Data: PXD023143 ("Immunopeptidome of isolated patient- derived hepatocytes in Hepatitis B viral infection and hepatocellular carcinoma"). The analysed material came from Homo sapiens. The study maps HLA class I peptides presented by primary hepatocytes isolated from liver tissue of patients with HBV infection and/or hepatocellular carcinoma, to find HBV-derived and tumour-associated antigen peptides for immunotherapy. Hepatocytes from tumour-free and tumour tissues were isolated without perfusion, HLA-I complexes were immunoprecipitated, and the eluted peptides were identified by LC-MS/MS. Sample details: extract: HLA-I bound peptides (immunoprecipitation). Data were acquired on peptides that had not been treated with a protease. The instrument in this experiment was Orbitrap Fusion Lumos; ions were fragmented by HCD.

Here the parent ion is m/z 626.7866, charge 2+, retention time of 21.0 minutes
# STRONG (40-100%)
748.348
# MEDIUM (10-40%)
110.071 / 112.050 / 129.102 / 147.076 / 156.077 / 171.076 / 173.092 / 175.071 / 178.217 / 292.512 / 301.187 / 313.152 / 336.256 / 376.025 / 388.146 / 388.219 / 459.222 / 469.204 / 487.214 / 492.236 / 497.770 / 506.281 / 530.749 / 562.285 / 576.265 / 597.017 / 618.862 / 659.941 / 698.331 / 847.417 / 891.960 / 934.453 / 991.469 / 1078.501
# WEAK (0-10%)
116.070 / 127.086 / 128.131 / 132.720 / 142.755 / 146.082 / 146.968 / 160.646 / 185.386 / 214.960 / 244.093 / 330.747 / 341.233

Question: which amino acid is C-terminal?
Residue: proline (P).

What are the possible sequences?
SSSGSVGESSSKGP, probability 99%

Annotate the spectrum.
748.348  y8+
562.285  y6+
991.469  y11+
173.092  y2+
847.417  y9+
934.453  y10+
388.146  b5-H2O+
175.071  b2+
1078.501  y12+
147.076  a2+
388.219  y4+
530.749  y12-H2O++
487.214  b6-H2O+
301.187  y3+
244.093  b3-H2O+
116.070  y1+

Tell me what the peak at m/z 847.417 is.
Ion y9+ is the peak at m/z 847.417: the last 9 residues (VGESSSKGP), charge 1+.

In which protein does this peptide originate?
Keratin, type I cytoskeletal 10 (KRT10, P13645), residues 569 to 582.

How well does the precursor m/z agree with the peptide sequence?
Theoretical m/z = 626.7862, thus error = +0.6 ppm.